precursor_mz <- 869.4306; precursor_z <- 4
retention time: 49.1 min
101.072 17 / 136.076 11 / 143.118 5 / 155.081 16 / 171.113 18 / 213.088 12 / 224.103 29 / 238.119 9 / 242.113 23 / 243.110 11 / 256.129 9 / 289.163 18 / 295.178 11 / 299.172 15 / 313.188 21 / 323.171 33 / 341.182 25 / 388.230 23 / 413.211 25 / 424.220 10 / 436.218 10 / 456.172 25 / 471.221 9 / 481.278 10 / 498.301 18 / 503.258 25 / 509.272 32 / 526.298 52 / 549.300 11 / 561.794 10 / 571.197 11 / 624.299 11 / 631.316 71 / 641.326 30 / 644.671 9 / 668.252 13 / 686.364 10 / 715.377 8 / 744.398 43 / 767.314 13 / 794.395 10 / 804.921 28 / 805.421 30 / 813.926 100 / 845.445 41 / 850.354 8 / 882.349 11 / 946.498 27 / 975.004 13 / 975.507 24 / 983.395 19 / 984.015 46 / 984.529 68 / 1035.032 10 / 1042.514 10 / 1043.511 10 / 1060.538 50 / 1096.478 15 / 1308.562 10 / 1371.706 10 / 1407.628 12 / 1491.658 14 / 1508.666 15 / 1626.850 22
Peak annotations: 101.07 = imm. Q, 143.12 = a2, 155.08 = int(PG), 171.11 = b2, 213.09 = int(DP), 224.10 = int(PGS-H2O), 238.12 = int(TPG-H2O), 242.11 = int(PGS), 243.11 = int(QN), 256.13 = int(TPG), 289.16 = y2, 299.17 = b3, 341.18 = int(PGSV), 388.23 = y3, 413.21 = b4, 456.17 = int(DPEN), 471.22 = int(QNID), 498.30 = a5, 503.26 = y4, 509.27 = b5-NH3, 526.30 = b5, 624.30 = b6-NH3, 631.32 = y5, 641.33 = b6, 668.25 = int(PENDPD), 686.36 = y12^2, 744.40 = y6, 804.92 = y15-H2O^2, 805.42 = y15-NH3^2, 813.93 = y15^2, 845.45 = y7, 946.50 = y8, 975.00 = y19-H2O^2, 975.51 = y19-NH3^2, 984.02 = y19^2, 1042.51 = y9-H2O, 1043.51 = y9-NH3, 1060.54 = y9, 1096.48 = b10, 1308.56 = b12, 1371.71 = y12, 1407.63 = b13, 1491.66 = b14-NH3, 1508.67 = b14, 1626.85 = y15
Proposed peptide: GLQNIDPENDPDVTPGSVPTGPTINTTIQDVNR
Est. probability: 0.99
Competing matches: nothing close
Modifications: none; Precursor mass error: +0.6 ppm; From protein: Trinucleotide repeat-containing gene 6C protein (TNRC6C, Q9HCJ0); Protein positions: 1604-1636; Measured neutral mass: 3473.693 Da

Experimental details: Source organism: Homo sapiens. Sample details: strain: HEK293T; medium: DMEM with 10% fetal calf serum and 2 mM glutamine; method: Q Exactive, HCD, label-free. Digest: trypsin. The spectra were recorded with HCD fragmentation.